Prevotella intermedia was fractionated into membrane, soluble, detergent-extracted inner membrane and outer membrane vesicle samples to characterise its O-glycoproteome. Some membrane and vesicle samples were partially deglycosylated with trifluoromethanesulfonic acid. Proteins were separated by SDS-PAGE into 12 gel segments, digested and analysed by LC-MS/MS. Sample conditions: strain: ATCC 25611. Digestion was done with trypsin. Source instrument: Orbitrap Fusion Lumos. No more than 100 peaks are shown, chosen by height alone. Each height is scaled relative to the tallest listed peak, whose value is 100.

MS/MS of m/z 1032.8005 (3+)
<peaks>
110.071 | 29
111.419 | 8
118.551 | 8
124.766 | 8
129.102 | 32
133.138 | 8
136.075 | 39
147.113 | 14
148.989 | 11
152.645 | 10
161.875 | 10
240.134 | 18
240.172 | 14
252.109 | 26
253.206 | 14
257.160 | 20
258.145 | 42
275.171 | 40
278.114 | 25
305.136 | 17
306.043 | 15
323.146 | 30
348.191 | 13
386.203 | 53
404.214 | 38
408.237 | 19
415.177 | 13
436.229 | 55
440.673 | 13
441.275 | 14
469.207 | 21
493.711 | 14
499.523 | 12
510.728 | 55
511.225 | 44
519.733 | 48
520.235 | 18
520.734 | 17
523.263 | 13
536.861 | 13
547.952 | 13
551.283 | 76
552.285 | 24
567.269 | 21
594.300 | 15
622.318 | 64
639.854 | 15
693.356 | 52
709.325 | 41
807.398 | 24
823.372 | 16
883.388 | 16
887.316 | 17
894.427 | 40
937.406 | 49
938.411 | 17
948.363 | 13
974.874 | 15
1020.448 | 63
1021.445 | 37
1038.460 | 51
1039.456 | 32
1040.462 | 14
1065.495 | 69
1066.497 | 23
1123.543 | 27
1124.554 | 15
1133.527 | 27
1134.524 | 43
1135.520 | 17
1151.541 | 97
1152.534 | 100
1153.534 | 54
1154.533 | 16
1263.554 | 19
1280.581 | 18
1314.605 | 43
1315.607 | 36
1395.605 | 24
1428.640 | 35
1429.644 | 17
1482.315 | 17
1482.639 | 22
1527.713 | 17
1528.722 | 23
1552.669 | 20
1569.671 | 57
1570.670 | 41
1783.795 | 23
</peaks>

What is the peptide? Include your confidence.
HNAISADNNTLYGGVSSDQSGNSNAAFEQK
Confidence: confident
Competing matches: nothing close

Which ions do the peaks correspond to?
110.07 = imm. H, 129.10 = y1-H2O, 136.08 = imm. Y, 147.11 = y1, 252.11 = b2, 257.16 = y2-H2O, 258.15 = y2-NH3, 275.17 = y2, 278.11 = int. YGG, 305.14 = b3-H2O, 323.15 = b3, 386.20 = y3-H2O, 404.21 = y3, 408.24 = a4, 436.23 = b4, 469.21 = b9(2+), 510.73 = b10-H2O(2+), 511.23 = b10-H2O(2+) 13C, 519.73 = b10(2+), 520.24 = b10(2+) 13C, 520.73 = b10(2+) 13C2, 523.26 = b5, 551.28 = y4, 552.29 = y4 13C, 567.27 = b11-H2O(2+), 594.30 = b6, 622.32 = y5, 693.36 = y6, 709.33 = b7, 807.40 = y7, 823.37 = b8, 883.39 = y18-NH3(2+), 894.43 = y8, 937.41 = b9, 938.41 = b9 13C, 1020.45 = b10-H2O, 1021.45 = b10-H2O 13C, 1038.46 = b10, 1039.46 = b10 13C, 1040.46 = b10 13C2, 1065.50 = y10, 1066.50 = y10 13C, 1123.54 = a11, 1124.55 = a11 13C, 1133.53 = b11-H2O, 1134.52 = b11-NH3, 1135.52 = b11-NH3 13C, 1151.54 = b11, 1152.53 = y11, 1153.53 = y11 13C, 1154.53 = y11 13C2, 1263.55 = y12-NH3, 1280.58 = y12, 1314.61 = b12, 1315.61 = b12 13C, 1395.61 = y13, 1428.64 = b14, 1429.64 = b14 13C, 1527.71 = b15, 1528.72 = b15 13C, 1569.67 = y15, 1570.67 = y15 13C

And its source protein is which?
TonB-dependent receptor (CTI16_08695, A0AAJ3RHC7), residues 350 to 379; the same sequence is also encoded elsewhere (other genes: 3).